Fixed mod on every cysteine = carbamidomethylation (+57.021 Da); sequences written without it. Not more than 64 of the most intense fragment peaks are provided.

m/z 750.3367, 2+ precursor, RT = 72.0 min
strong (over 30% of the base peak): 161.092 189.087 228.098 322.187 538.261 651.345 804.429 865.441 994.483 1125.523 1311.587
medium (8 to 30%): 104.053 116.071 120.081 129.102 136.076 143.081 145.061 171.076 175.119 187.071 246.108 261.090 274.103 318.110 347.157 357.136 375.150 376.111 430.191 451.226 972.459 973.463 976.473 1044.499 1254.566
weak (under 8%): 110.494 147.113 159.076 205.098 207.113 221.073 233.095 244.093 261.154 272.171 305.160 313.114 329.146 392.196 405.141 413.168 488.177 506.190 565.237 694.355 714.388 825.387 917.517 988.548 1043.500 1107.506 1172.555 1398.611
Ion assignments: 175.119 -> y1 | 322.187 -> y2 | 451.226 -> y3 | 538.261 -> y4 | 651.345 -> y5 | 865.441 -> y7 | 994.483 -> y8 | 1125.523 -> y9 | 1254.566 -> y10 | 1311.587 -> y11 | 1398.611 -> y12 | 189.087 -> b2 | 246.108 -> b3 | 375.150 -> b4 | 506.190 -> b5 | 305.160 -> y2-NH3 | 976.473 -> y8-H2O | 1107.506 -> y9-H2O | 171.076 -> b2-H2O | 228.098 -> b3-H2O | 357.136 -> b4-H2O | 488.177 -> b5-H2O | 161.092 -> a2 | 347.157 -> a4 | 145.061 -> SG internal | 159.076 -> GE-CO internal | 187.071 -> GE internal | 233.095 -> EM-CO internal | 261.090 -> EM internal | 274.103 -> SGE internal | 318.110 -> GEM internal | 405.141 -> SGEM internal | 104.053 -> M immonium | 120.081 -> F immonium
Sequences that fit:
#1 TSGEMEDVLSEFR (prob. 0.99)
Mods: none | Chemical formula: C62H98N16O25S | Precursor mass error: -1.4 ppm | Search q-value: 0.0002 | Protein: Alpha-xylosidase (PBR_1772, D8DW61) | Location: 415-427 | Precursor neutral mass: 1498.659 Da | Residues the ladder does not order: D7-V8

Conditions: The sample analysed here came from Segatella baroniae B14. Sample conditions: strain: B14; material: cells; medium: M2-B. The peptides come from proteins digested with trypsin. Tandem mass spectra were obtained on Q Exactive HF by means of HCD fragmentation.